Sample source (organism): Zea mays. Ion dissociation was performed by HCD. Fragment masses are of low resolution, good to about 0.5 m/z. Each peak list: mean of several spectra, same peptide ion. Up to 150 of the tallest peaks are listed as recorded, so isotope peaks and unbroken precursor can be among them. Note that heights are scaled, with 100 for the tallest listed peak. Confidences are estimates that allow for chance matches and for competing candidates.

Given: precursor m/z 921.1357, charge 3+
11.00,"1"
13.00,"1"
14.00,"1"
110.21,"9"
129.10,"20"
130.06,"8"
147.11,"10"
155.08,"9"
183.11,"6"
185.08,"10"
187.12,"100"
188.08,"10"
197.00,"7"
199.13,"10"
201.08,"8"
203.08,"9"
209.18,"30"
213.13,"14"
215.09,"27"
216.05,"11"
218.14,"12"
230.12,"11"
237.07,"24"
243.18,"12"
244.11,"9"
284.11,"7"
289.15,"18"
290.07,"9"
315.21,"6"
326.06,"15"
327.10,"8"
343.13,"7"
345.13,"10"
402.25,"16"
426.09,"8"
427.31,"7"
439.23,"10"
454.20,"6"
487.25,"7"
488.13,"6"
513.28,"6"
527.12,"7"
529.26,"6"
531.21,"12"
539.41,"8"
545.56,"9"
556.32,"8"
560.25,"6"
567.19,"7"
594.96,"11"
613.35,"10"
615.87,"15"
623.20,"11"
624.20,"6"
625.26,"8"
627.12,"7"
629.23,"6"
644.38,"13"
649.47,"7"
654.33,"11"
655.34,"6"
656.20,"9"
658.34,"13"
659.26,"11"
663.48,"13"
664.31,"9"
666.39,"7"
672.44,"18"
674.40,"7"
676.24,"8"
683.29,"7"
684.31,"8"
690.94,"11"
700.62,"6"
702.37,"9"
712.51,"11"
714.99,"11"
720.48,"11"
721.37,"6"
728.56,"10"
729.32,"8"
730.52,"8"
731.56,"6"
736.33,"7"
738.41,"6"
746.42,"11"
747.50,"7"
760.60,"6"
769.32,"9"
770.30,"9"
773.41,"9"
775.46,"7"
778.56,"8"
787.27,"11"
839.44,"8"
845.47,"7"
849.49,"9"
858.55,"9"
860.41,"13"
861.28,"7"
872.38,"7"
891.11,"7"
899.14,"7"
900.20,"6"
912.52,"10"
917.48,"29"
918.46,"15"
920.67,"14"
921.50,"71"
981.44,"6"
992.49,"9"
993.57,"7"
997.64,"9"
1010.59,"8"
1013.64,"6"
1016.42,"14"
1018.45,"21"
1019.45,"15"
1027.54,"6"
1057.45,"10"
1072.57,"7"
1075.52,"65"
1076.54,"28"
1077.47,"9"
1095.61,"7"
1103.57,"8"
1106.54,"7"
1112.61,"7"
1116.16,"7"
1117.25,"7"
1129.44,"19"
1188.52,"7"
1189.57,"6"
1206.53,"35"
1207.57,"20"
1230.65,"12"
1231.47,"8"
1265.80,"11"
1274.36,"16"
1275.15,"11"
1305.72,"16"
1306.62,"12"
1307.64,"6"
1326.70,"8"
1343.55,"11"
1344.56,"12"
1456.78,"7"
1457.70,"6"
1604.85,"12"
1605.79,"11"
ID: TISDNSTGNKPDLIVMGTGSELEIAAK
P(correct): 55%
Could also be: TISDNSTGNKPDIIVMGTGSELEIAAK, 40%
Peaks accounted for for the leading candidate:
- a2, 187.12
- y11, 1075.52
- y12, 1206.53
- b4(2+), 209.18
- y9, 917.48
- y11 13C, 1076.54
- b2, 215.09
- b10 or y10, 1018.45
- y1-H2O, 129.10
- y12 13C, 1207.57
- b13(2+), 672.44
- y3, 289.15
- y13, 1305.72
- y25(2+), 1274.36
- y4, 402.25
- b12(2+), 615.87
- y9 13C, 918.46
- b13-H2O(2+), 663.48
- y8, 860.41
- y6, 644.38
- b5 or y5, 531.21
- y24(2+) or b12, 1230.65
- y2, 218.14
- y13 13C, 1306.62
- b13, 1343.55
- y1, 147.11
- b15-H2O(2+), 769.32
- y7, 773.41
- y2-NH3, 201.08
- b15(2+), 778.56
- b14, 1456.78
- y12-H2O, 1188.52
- y8 13C, 861.28
- y21(2+), 1072.57
- b2-H2O, 197.00
- b3-H2O, 284.11
- b14 13C, 1457.70